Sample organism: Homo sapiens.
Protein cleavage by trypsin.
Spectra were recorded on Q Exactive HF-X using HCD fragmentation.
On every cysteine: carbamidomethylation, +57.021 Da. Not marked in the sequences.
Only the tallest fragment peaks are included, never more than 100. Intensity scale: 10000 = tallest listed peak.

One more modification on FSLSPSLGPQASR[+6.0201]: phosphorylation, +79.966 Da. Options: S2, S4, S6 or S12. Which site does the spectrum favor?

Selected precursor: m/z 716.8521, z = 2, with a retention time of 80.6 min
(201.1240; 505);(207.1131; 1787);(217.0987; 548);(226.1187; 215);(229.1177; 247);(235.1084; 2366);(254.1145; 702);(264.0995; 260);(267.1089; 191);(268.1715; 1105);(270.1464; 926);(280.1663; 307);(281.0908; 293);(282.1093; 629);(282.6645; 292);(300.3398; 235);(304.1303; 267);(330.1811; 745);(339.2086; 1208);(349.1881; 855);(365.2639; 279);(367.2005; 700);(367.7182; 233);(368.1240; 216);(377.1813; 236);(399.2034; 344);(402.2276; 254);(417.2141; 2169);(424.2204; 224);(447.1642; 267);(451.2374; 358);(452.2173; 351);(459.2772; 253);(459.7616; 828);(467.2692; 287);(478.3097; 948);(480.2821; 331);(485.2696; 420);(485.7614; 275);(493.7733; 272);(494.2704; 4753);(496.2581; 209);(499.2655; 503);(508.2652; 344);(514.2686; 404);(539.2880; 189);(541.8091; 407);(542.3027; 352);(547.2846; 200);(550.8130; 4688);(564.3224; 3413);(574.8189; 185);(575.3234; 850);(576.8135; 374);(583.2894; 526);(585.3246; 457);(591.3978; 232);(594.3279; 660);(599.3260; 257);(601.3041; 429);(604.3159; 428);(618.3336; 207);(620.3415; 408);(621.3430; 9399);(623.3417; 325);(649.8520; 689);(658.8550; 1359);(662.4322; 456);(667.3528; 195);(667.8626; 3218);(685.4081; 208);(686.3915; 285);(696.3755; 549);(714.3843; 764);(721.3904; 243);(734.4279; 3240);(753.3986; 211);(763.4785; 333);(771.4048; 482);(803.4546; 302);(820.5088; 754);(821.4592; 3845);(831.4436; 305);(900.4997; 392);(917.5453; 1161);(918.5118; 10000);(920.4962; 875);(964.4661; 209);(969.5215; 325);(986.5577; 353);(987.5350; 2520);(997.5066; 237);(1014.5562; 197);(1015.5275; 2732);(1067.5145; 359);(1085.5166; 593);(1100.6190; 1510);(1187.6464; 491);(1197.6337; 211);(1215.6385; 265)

Modification at S4 explains b2 at 235.1084 and y10 at 1085.5166; modification at S2 does not. ion(s): y9(2+) at 459.7616, y8 at 821.4592 and y9 at 918.5118 | fits: S4 | does not fit: S6. ion(s): y6 at 621.3430, y8 at 821.4592 and y9 at 918.5118 | fits: S4 | does not fit: S12. Assigned site S4: FSLS[+79.9663]PSLGPQASR[+6.0201].

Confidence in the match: very strong
Ions assigned: 201.1240 int. SL, 207.1131 a2, 217.0987 b2-18, 226.1187 int. PQ, 235.1084 b2, 268.1715 y2, 281.0908 int. LS[+79.9663], 330.1811 b3-18, 339.2086 y3, 367.7182 y7(2+), 368.1240 int. SLS[+79.9663], 402.2276 y8-18(2+), 417.2141 b4-98, 459.7616 y9(2+), 467.2692 y4, 494.2704 y10-98(2+), 514.2686 b5-98, 550.8130 y11-98(2+), 564.3224 y5, 594.3279 y12-98(2+), 601.3041 b6-98, 604.3159 y6-17, 621.3430 y6, 667.8626 precursor-98(2+), 714.3843 b7-98, 734.4279 y7, 771.4048 b8-98, 803.4546 y8-18, 821.4592 y8, 900.4997 y9-18, 918.5118 y9, 987.5350 y10-98, 1085.5166 y10, 1100.6190 y11-98, 1187.6464 y12-98